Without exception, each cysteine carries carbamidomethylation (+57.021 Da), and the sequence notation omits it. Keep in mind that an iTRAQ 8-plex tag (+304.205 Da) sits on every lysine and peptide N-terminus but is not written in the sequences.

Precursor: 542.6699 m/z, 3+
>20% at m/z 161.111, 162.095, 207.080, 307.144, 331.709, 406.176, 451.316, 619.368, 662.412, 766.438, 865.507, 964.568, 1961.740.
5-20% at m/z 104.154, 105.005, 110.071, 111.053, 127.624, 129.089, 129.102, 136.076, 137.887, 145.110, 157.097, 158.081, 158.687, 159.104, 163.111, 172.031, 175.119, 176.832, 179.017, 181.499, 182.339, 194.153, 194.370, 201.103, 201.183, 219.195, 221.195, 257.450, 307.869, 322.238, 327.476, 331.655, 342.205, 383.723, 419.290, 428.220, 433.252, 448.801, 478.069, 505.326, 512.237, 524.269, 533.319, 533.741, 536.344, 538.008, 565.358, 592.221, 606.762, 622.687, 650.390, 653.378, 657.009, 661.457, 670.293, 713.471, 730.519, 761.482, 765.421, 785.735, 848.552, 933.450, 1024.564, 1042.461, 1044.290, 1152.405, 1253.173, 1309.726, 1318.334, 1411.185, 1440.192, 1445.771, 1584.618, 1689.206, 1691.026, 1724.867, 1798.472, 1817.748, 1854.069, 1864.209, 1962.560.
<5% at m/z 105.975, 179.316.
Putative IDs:
1) TVNFVVPNK	90%
PTMs: only the fixed ones | Formula: C61[13C]14H124N18[15N]2O19 | Matched intensity: 32% | Cleavages seen: 7 of 8
Fragment assignments:
331.71  y3++
451.32  y1
505.33  b2
565.36  y2
619.37  b3
662.41  y3
761.48  y4
766.44  b4
865.51  b5
964.57  b6

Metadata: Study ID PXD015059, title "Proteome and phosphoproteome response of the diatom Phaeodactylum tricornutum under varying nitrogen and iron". Organism(s): Phaeodactylum tricornutum. Experimental condition: material: cells; fraction: fraction 4. Measurements were performed with LTQ Orbitrap Velos as the instrument.